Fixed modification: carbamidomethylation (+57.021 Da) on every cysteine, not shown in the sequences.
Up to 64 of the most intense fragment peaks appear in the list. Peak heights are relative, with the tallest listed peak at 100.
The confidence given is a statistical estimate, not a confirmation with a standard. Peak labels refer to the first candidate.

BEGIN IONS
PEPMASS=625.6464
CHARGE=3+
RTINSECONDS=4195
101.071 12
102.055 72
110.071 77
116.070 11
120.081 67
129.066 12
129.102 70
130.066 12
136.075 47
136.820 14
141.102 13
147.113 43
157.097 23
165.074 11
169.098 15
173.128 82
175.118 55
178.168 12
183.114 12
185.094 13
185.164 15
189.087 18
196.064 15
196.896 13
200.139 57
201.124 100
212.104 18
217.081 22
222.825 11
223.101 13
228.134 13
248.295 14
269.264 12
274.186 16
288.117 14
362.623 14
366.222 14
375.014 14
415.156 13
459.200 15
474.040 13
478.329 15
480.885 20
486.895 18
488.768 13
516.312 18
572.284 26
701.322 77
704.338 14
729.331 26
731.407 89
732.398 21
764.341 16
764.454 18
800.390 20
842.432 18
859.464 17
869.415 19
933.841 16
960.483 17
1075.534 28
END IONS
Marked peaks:
- y1 +R, 175.118
- y2 +V, 274.186
- y4 +EL, 516.312
- y6 +SQ, 731.407
- y7 +Q, 859.464
- y9 +SE, 1075.534
- b4, 459.200
- b5 +L, 572.284
- b6 +E, 701.322
- b7 +V, 800.390
- y7-NH3, 842.432
- b8-H2O, 869.415
- imm(Q), 101.071
- imm(E), 102.055
- imm(H), 110.071
- imm(Y), 136.075
Interpretation: HTGYLEVSEQSQELVR (confidence 99%)
Modified residues: none
Elemental formula: C80H127N23O29
Calculated mass: 1873.9170 Da
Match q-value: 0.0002
Protein: tRNA methyltransferase 10 homolog C (Trmt10c, Q3UFY8)
Neutral mass: 1873.917 Da
Stretches of unproven order: H1-Y4, S8-E9, S11-Q12, E13-L14

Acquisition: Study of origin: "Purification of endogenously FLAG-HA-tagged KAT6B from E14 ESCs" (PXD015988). This one is from Mus musculus. Experimental condition: strain: E14 embryonic stem cells; material: nuclear extract; genotype: endogenous N-terminal FLAG-HA-tagged Kat6b; treatment: FLAG affinity purification, bait KAT6B; extract: anti-FLAG pull-down eluate, in-gel trypsin digest. The digesting enzyme was trypsin. Run on Orbitrap Fusion Lumos, fragmented with HCD.